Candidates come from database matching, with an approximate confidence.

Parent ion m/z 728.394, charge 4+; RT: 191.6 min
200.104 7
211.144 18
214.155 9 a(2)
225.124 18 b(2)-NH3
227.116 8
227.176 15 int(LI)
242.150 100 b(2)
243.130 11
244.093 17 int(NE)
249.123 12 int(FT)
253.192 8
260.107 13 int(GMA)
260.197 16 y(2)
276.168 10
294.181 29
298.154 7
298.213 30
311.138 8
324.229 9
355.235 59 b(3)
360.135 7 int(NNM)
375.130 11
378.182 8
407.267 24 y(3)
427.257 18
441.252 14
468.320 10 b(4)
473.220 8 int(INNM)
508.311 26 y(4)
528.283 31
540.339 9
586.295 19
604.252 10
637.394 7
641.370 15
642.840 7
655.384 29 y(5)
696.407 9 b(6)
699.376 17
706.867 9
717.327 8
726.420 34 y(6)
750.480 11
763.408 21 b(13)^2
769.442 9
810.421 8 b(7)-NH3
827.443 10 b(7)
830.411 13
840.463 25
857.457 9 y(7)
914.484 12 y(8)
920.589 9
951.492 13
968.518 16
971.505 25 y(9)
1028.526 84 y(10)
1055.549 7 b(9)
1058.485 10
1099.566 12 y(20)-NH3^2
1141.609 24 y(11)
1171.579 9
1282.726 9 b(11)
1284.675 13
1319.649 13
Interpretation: IQLINNMLDKVNEMIIGGGMAFTFLK 99%
Molecular formula: C131H216N32O36S3
Theoretical neutral mass: 2909.5217 Da
Cleavages seen: 18 of 25
Protein: Phosphoglycerate kinase (PGK1, A0ABI7VS88)
Protein positions: 221-246
Protein's organism: Felis catus

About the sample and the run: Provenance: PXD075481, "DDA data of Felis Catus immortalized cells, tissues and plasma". The sample was obtained from Felis catus. Enzyme: trypsin. Fragmentation by HCD; spectra measured on Q Exactive HF.